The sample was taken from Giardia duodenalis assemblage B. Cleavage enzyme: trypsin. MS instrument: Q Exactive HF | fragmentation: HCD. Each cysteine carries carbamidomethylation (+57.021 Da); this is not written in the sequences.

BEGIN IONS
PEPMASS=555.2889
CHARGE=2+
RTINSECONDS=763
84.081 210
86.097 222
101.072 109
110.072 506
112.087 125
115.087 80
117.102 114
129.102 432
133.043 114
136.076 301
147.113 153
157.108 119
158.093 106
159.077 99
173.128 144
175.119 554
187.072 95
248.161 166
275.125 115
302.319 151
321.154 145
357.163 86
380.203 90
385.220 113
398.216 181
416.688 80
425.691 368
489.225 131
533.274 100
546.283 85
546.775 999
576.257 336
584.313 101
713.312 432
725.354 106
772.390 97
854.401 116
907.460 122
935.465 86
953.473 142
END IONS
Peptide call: RVEAQTSYR (prob. 99%)
Elemental formula: C46H76N16O16
Calculated monoisotopic mass: 1108.5625 Da
Intensity explained: 44%
Bonds covered: 6 of 8
Source protein: Putative Seryl-tRNA synthetase/ Spindle pole protein (QR46_3201, A0A132NRU6)
Species: Giardia duodenalis
Neutral mass: 1108.563 Da
Interpreted peaks: 101.072 Q immonium, 112.087 R-NH3 immonium, 136.076 Y immonium, 157.108 y1-H2O+, 158.093 y1-NH3+, 175.119 y1+, 321.154 y2-NH3+, 385.220 b3+, 546.283 precursor-H2O++, 546.775 precursor-NH3++, 584.313 b5+, 725.354 y6+, 772.390 b7+, 854.401 y7+, 907.460 a8+, 935.465 b8+, 953.473 y8+